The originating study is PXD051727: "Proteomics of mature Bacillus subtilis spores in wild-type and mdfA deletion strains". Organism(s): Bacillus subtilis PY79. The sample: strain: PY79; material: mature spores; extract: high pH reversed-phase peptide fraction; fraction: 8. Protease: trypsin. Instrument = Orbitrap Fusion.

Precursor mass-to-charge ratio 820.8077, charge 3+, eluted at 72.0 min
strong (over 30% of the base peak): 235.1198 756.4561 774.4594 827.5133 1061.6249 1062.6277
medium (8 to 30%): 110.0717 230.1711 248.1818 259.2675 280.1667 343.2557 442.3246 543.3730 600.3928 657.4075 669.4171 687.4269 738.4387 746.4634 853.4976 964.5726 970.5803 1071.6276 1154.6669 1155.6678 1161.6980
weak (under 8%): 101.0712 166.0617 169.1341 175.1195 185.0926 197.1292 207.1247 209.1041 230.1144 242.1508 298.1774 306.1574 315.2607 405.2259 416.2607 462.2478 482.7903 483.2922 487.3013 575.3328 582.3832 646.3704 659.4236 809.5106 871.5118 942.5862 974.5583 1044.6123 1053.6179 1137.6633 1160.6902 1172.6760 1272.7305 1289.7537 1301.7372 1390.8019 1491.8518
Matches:
- (tmt)-IVTGSSPVTTQVPHAVGIALAGR (prob. 98%)
Modified residues: a TMT 6/10/11-plex tag on the N-terminus
Precursor error: -2.0 ppm
Bonds covered: 18 of 22
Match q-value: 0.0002
Source protein: 2-oxoisovalerate dehydrogenase subunit alpha (bfmBAA, P37940)
Position in protein: 118-140
Protein's organism: Bacillus subtilis
Observed mass: 2459.401 Da
Order not fixed by the main ion series: A15-V16, G17-I18, L20-G22
Peaks accounted for:
101.0712	imm(Q)
110.0717	imm(H)
169.1341	PV-CO internal
175.1195	y(1)
185.0926	SP internal
197.1292	PV internal
207.1247	PH-CO internal
209.1041	HA internal
230.1144	TQ internal
230.1711	whole tag
235.1198	PH internal
242.1508	GIA internal
280.1667	PVT-H2O internal
298.1774	PVT internal
306.1574	PHA internal
315.2607	a(1)
343.2557	b(1)
405.2259	VPHA internal
416.2607	y(4)
442.3246	b(2)
462.2478	QVPH internal
482.7903	y(10)++
487.3013	y(5)
543.3730	b(3)
575.3328	PHAVGI internal
582.3832	b(4)-H2O
600.3928	b(4)
657.4075	y(7)
669.4171	b(5)-H2O
687.4269	b(5)
746.4634	a(6)
774.4594	b(6)
827.5133	y(9)
853.4976	b(7)-H2O
871.5118	b(7)
942.5862	a(8)
964.5726	y(10)
970.5803	b(8)
1053.6179	b(9)-H2O
1061.6249	y(11)
1071.6276	b(9)
1154.6669	b(10)-H2O
1155.6678	b(10)-H2O 13C
1160.6902	y(12)
1172.6760	b(10)